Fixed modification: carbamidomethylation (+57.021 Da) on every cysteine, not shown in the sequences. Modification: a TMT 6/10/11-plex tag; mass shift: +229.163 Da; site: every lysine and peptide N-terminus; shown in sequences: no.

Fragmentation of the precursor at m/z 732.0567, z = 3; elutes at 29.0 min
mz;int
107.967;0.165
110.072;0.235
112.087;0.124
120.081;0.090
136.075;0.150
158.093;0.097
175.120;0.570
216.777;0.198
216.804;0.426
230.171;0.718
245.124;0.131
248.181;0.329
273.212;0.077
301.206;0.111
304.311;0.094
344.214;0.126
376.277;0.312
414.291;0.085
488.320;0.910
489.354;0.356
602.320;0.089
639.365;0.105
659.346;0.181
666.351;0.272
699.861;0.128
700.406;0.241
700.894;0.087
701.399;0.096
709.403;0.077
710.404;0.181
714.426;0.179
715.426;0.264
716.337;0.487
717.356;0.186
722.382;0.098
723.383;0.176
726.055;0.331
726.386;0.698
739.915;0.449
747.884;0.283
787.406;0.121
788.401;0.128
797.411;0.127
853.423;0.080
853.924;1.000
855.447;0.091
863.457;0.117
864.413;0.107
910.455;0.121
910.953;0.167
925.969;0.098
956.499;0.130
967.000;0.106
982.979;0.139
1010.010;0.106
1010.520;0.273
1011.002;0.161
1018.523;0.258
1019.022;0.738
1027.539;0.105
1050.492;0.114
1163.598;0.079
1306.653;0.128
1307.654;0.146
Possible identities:
1. NQEDNSGKYPDIISR - high
PTMs: only the fixed ones
Monoisotopic mass: 2193.1432 Da
Precursor error: +2.3 ppm
Share of listed intensity explained: 54%
Backbone bonds with an ion: 10 of 14
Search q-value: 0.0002
From protein: DNA ligase 1 (Lig1, Q9JHY8)
Neutral mass: 2193.148 Da
Stretches of unproven order: Q2-E3, N5-S6, G7-K8, P10-D11
What each peak is: {"b11++": 853.924, "y4": 488.320, "intact tag": 230.171, "prec-NH3+++": 726.386, "y1": 175.120, "b4": 716.337, "y11++": 739.915, "prec-H2O+++": 726.055, "b9++": 747.884, "b14++": 1010.520, "b8++": 666.351, "y6": 700.406, "b12++ 13C": 910.953, "immonium Y": 136.075, "y2-NH3": 245.124, "y12++": 797.411, "b1": 344.214, "immonium R-NH3": 112.087, "b10-H2O++": 787.406, "b12++": 910.455, "y7": 863.457, "b13++": 967.000, "y9++": 639.365, "y14++": 925.969, "y1-NH3": 158.093, "y13-NH3++": 853.423}

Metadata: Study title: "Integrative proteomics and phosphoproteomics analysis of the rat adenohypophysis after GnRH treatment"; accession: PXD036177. Sample species: Rattus norvegicus. Conditions of this sample: material: adenohypophysis; multiplexed conditions: negative control and GnRH (gonadorelin) treated. The peptides result from digestion with trypsin. Note that the data were acquired on Q Exactive HF with HCD fragmentation.